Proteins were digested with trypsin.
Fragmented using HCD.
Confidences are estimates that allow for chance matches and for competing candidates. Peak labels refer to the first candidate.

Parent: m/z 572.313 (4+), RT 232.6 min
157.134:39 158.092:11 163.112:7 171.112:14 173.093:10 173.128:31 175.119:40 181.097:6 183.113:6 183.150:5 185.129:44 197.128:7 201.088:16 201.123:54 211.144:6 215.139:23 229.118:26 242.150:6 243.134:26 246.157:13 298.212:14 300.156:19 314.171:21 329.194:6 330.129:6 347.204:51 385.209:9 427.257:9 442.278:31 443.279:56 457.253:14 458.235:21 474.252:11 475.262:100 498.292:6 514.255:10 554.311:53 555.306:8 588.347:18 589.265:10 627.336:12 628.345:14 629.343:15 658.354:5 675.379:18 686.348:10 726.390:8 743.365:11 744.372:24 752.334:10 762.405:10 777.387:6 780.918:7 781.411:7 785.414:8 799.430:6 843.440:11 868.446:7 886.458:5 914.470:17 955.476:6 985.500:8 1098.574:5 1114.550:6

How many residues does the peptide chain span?
Its length is 21 residues.

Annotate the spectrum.
175.119,y1+
246.157,y2+
347.204,y3+
475.262,y4+
588.347,y5+
675.379,y6+
762.405,y7+
780.918,y14++
185.129,b2+
298.212,b3+
427.257,b4+
498.292,b5+
627.336,b6+
158.092,y1-NH3+
329.194,y3-H2O+
457.253,y4-H2O+
458.235,y4-NH3+
658.354,y6-NH3+
886.458,y16-NH3++
157.134,a2+
173.093,int. TA
173.128,int. LS-CO
183.113,int. LS-H2O
201.088,int. EA
201.123,int. LS
215.139,int. LE-CO
229.118,int. EV
242.150,int. LQ
243.134,int. LE
300.156,int. AEV
314.171,int. ALE
330.129,int. EAE
385.209,int. ALEA

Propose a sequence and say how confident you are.
#1 LALEAEVSELRAELSSLQTAR 99%

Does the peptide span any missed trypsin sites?
1 (after R11).